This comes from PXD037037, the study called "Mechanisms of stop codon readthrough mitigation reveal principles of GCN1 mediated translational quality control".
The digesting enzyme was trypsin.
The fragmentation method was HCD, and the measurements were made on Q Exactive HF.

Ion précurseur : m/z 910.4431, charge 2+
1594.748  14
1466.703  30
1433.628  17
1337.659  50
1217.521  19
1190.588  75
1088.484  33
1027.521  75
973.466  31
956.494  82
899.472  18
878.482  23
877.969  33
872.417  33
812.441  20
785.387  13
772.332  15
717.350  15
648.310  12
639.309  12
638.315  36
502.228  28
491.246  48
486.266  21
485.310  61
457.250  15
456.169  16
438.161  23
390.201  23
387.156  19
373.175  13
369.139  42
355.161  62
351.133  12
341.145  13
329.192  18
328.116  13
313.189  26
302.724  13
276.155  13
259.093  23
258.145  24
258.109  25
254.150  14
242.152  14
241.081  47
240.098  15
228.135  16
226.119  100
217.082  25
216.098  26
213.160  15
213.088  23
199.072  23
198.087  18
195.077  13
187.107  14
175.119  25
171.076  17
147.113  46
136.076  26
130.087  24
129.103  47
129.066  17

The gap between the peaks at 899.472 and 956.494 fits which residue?
The residue matching the gap of 57.022 is glycine (G), residue mass 57.021.

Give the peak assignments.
{"175.119": "y1+", "329.192": "y3+", "457.250": "y4+", "812.441": "y8+", "899.472": "y9+", "956.494": "y10+", "1027.521": "y11+", "1190.588": "y12+", "1337.659": "y13+", "1466.703": "y14+", "1594.748": "y15+", "129.066": "b2+", "226.119": "b3+", "198.087": "internal AGS-H2O", "216.098": "internal AGS", "355.161": "internal PQE", "502.228": "internal PQEF", "136.076": "immonium Y"}

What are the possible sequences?
GAPQEFYAGSGQAVQGPR, probability 99%

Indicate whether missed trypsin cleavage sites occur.
It has none.

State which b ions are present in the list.
b2 and b3.

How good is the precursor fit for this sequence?
The calculated m/z equals 910.4397; accordingly, the error equals +3.7 ppm.